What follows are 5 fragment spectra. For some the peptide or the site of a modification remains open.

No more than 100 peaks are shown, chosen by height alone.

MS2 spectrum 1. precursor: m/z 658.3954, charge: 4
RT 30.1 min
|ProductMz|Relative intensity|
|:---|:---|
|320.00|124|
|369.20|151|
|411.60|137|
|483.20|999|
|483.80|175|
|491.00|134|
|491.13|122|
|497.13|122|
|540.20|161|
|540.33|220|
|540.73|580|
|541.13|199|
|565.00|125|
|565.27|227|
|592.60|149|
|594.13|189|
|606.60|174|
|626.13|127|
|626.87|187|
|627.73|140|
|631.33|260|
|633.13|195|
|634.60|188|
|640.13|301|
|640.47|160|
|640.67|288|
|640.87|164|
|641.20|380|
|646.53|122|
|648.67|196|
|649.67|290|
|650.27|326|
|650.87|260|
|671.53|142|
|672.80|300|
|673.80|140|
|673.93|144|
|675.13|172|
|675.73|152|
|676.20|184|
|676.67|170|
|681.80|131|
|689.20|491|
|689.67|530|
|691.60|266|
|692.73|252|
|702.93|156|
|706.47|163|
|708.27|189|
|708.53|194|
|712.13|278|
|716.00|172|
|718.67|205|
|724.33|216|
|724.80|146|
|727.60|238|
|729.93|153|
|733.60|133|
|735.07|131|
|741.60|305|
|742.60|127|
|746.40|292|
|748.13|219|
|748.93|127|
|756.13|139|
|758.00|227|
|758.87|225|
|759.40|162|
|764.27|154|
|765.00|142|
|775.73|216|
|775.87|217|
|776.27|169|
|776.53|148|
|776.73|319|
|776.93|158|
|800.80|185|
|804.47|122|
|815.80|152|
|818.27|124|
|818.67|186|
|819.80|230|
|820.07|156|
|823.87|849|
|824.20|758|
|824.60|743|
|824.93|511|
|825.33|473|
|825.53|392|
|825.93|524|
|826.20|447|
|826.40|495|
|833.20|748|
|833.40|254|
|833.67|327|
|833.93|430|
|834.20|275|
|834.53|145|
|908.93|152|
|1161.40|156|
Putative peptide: (+304.21)-K(+304.21)LN(+0.98)DAQAPK(+304.21)ADNK(+304.21)
Est. probability: 90%
Alternatives: (+304.21)-K(+304.21)LNDAQ(+0.98)APK(+304.21)ADNK(+304.21) (5%)
Precursor error: -0.8 ppm | Bond coverage: 6 of 12 | Protein's organism: Staphylococcus aureus
Annotated peaks for the first candidate:
540.73 b4^2
689.67 b11^3
833.93 y10^2
641.20 y6^2
565.27 y2
775.87 y9^2
724.33 b8^2
676.67 y7^2
640.47 b6^2

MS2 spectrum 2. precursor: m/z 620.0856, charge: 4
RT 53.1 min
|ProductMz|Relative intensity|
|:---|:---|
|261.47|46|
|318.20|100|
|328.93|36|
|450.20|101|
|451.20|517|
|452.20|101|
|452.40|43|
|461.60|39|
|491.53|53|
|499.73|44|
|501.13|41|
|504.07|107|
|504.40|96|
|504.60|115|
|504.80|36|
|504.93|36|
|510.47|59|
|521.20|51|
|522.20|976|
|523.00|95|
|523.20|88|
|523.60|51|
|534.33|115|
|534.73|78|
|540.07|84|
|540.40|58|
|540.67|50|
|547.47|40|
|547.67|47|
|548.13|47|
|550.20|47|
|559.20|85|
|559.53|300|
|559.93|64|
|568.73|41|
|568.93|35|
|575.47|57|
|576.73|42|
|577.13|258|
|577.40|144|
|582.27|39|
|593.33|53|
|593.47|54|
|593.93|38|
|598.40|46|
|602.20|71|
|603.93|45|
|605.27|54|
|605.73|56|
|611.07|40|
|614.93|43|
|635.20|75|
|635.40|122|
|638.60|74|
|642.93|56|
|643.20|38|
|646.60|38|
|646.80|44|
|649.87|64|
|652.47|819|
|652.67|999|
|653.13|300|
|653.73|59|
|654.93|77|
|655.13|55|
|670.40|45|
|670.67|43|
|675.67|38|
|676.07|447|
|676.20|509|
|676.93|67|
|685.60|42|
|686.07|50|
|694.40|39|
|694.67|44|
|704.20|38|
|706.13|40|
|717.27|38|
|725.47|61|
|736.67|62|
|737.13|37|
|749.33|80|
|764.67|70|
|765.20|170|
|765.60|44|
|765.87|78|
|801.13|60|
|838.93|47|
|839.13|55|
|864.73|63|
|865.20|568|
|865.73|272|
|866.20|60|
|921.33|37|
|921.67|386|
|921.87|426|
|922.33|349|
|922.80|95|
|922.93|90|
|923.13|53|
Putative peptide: (+304.21)-TLN(+0.98)DM(+15.99)RQEYEQLIAK(+304.21)
Est. probability: 75%
Alternatives: (+304.21)-TLNDM(+15.99)RQEYEQ(+0.98)LIAK(+304.21) (15%); (+304.21)-TLNDM(+15.99)RQ(+0.98)EYEQLIAK(+304.21) (5%)
Protein's organism: Homo sapiens
Annotated peaks for the first candidate:
522.20 y2
451.20 y1
921.87 b12^2
865.73 b11^2
577.13 y11^3
635.40 y3
452.20 y1+i
504.40 y2-H2O
523.00 y2+i
749.33 b4

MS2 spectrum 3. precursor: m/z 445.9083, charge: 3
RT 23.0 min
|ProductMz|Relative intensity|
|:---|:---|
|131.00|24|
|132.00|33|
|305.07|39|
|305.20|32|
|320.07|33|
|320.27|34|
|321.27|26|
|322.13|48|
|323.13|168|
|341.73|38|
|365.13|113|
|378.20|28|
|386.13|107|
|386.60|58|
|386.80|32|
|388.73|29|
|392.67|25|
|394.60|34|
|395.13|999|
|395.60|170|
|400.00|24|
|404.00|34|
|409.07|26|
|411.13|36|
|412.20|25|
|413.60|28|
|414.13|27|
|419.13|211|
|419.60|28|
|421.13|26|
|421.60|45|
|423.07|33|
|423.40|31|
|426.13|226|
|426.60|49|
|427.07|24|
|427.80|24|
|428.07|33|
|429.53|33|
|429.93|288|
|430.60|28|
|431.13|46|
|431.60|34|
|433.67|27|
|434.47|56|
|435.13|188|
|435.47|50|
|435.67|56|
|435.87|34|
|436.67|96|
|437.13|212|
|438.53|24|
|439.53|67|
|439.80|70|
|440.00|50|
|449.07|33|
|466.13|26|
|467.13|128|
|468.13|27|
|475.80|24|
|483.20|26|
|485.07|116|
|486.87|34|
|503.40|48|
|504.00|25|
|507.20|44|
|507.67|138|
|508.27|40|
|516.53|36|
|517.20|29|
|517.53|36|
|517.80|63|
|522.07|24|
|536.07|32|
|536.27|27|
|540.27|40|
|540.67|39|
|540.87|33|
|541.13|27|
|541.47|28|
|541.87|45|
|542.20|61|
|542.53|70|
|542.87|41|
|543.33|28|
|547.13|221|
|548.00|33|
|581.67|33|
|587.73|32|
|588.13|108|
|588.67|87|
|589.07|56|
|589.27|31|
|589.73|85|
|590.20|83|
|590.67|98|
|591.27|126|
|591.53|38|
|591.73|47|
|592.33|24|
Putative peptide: unknown

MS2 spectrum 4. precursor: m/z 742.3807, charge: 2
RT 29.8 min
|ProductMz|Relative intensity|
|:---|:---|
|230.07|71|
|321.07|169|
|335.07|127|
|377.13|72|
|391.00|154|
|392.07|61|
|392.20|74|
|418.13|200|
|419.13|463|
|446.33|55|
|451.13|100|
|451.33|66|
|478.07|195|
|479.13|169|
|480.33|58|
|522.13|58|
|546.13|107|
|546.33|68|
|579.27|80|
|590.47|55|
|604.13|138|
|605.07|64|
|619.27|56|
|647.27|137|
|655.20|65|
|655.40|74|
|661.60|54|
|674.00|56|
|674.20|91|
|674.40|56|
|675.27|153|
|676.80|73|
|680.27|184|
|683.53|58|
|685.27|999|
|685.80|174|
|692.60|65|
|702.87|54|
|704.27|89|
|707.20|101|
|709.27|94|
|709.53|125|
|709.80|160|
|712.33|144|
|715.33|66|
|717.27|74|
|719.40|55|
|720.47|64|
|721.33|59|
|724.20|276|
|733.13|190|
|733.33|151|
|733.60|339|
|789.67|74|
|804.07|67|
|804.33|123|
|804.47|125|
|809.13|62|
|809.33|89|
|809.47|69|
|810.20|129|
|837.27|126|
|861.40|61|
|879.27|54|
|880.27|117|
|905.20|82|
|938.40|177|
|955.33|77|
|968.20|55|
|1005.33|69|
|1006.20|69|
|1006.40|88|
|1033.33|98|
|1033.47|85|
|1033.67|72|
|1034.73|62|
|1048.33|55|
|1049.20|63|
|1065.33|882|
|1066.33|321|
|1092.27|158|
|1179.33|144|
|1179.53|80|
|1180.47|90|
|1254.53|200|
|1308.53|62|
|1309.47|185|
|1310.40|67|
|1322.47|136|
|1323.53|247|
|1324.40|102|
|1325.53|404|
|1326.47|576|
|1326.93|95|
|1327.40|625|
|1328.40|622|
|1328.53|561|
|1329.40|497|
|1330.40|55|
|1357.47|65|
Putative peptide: (+304.21)-NPMYQK(+114.03)ER
Est. probability: 90%
Alternatives: none
Precursor error: +0.5 ppm | Bond coverage: 6 of 7 | Protein's organism: Homo sapiens
Annotated peaks:
1065.33 y7
419.13 b1
733.60 prec-H2O^2
1066.33 y7+i
1309.47 b7
938.40 b5
391.00 a1
647.27 b3
810.20 b4
837.27 y5
546.13 y3
674.20 y4
1310.40 b7+i
619.27 a3
1048.33 y7-NH3
968.20 y6

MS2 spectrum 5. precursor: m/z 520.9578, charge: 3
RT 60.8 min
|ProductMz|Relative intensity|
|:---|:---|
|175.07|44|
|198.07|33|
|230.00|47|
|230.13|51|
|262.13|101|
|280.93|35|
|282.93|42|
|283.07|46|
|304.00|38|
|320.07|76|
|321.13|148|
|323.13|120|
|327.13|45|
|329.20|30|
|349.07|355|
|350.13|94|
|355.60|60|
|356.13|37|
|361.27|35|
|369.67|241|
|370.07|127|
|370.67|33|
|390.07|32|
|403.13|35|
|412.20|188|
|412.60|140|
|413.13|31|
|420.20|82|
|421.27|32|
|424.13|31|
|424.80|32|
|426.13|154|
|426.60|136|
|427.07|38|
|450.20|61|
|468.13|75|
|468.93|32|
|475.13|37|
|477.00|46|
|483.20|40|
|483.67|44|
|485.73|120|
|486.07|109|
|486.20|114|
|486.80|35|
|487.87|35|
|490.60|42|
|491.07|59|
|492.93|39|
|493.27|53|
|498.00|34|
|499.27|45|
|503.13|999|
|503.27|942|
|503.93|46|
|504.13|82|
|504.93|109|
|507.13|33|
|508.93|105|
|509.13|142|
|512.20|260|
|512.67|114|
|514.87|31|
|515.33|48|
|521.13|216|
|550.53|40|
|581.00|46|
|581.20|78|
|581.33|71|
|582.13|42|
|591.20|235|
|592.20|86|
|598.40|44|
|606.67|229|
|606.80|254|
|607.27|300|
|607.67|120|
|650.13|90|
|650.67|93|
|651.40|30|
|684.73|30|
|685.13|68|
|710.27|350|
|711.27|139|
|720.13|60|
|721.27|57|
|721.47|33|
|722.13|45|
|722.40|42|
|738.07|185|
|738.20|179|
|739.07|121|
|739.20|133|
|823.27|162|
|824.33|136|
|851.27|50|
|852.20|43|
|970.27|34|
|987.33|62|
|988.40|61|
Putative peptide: (+304.21)-YIEIFK(+114.03)SSR
Est. probability: 90%
Alternatives: none
Precursor error: -0.3 ppm | Bond coverage: 7 of 8
Annotated peaks:
349.07 y3
710.27 b3
607.27 b6^2
369.67 y5^2
591.20 y4
412.20 b4^2
738.20 y5
823.27 b4
426.13 y6^2
711.27 b3+i
485.73 b5^2
262.13 y2
350.13 y3+i
650.13 b7^2
592.20 y4+i
581.20 b2
468.13 b1
851.27 y6
490.60 y7^2

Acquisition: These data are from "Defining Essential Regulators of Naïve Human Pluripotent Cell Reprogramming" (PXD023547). The sample originates from Homo sapiens. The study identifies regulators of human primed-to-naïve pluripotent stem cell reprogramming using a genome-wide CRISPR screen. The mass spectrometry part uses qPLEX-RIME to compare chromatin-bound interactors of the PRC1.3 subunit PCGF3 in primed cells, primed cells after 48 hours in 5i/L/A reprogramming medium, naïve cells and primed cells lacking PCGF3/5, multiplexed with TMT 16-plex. Dual cross-linking (DSG, formaldehyde), feeder depletion, nuclear chromatin sonication, anti-PCGF3+5 immunoprecipitation, on-bead trypsin digestion, TMT 16-plex labelling (qPLEX-RIME), Orbitrap Fusion Lumos LC-MS/MS; processed in Proteome Discoverer. Experimental condition: material: pluripotent stem cell chromatin; extract: anti-PCGF3+5 chromatin immunoprecipitation (RIME). The digesting enzyme was trypsin. Peptides were fragmented with CID and the spectra were recorded on Orbitrap Fusion Lumos. Low-resolution MS/MS; allow 0.5 m/z on fragment masses.